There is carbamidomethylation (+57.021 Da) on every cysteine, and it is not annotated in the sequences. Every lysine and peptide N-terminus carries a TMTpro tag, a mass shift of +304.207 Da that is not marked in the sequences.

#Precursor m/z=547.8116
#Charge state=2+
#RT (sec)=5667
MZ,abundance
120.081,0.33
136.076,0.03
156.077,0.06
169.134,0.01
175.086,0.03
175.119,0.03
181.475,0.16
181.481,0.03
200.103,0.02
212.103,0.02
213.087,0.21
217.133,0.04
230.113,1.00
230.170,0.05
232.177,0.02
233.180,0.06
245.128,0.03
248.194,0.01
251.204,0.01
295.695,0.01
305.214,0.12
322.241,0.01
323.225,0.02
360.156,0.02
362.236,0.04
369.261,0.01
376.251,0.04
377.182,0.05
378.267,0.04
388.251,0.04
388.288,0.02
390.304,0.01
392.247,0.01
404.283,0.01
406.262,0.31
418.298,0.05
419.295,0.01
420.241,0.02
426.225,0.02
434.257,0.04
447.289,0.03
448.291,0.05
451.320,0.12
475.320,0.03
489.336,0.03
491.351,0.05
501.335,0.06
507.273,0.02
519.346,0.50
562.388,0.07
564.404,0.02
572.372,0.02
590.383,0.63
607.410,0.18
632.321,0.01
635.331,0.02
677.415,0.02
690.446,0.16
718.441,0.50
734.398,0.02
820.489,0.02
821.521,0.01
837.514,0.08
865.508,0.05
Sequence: TLAQFPN, 95%
Formula: C44[13C]7H80N10[15N]2O14
Fragment annotation: y2 +PN = 230.113; y3 +F = 377.182; b1 +T = 406.262; b2 +L = 519.346; b3 +A = 590.383; b4 +Q = 718.441; b5 +F = 865.508; y2-H2O = 212.103; y2-NH3 = 213.087; y3-NH3 = 360.156; b2-H2O = 501.335; b3-H2O = 572.372; a1 = 378.267; a2 = 491.351; a3 = 562.388; a4 = 690.446; a5 = 837.514; int. AQ = 200.103; int. FP-CO = 217.133; int. FP = 245.128; immonium F = 120.081; cleaved tag = 305.214

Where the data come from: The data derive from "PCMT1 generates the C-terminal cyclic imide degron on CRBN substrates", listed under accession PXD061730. Species listed for the study: Homo sapiens and Mus musculus. Conditions of this sample: run type: fraction series; material: hippocampus; tmt channels: wild type and Crbn knockout mice (4 each); fraction: 10. The peptides result from digestion with trypsin. Which instrument and fragmentation? Orbitrap Eclipse and HCD.